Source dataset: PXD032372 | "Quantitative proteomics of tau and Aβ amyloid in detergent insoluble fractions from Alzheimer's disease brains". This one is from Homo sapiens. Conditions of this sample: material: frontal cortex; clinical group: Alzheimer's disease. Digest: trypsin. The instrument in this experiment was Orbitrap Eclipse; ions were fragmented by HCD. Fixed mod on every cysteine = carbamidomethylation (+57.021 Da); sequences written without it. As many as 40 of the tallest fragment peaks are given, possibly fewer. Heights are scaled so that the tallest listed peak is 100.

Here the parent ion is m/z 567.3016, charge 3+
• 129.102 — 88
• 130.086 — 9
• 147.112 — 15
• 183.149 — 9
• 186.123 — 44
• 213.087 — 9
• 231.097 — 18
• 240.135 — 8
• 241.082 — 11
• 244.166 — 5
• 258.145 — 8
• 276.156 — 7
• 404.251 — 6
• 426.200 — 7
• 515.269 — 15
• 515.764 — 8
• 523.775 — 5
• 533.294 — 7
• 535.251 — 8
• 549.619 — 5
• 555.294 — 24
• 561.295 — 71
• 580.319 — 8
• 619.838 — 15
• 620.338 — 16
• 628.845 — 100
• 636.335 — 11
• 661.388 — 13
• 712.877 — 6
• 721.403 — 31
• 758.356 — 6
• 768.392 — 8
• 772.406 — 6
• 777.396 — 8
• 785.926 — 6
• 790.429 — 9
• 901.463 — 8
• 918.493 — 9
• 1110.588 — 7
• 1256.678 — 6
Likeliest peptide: EEGKPLQQEKEKEK [very strong, 99%]
Modified residues: none
Elemental formula: C72H122N20O27
Monoisotopic mass: 1698.8788 Da
Intensity explained: 85%
Bonds covered: 12 of 13
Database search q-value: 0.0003
Protein: Neurofilament medium polypeptide (NEFM, P07197)
Species: Homo sapiens
Order not fixed by the main ion series: G3-K4
Assigned peaks: 628.845 (y10^2); 129.102 (y1-H2O); 561.295 (precursor-H2O^3); 186.123 (int GK); 721.403 (y12^2); 231.097 (a2); 620.338 (y10-NH3^2); 619.838 (y10-H2O^2); 147.112 (y1); 515.269 (y8-NH3^2); 661.388 (y5); 636.335 (b6-H2O); 241.082 (b2-H2O); 130.086 (y1-NH3); 918.493 (y7); 790.429 (y6); 580.319 (y9^2); 768.392 (b13-H2O^2); 901.463 (y7-NH3); 777.396 (b13^2); 258.145 (y2-H2O); 276.156 (y2); 533.294 (y4); 426.200 (b4-H2O); 785.926 (y13^2); 712.877 (b12^2); 1256.678 (y10); 404.251 (y3); 523.775 (y8^2)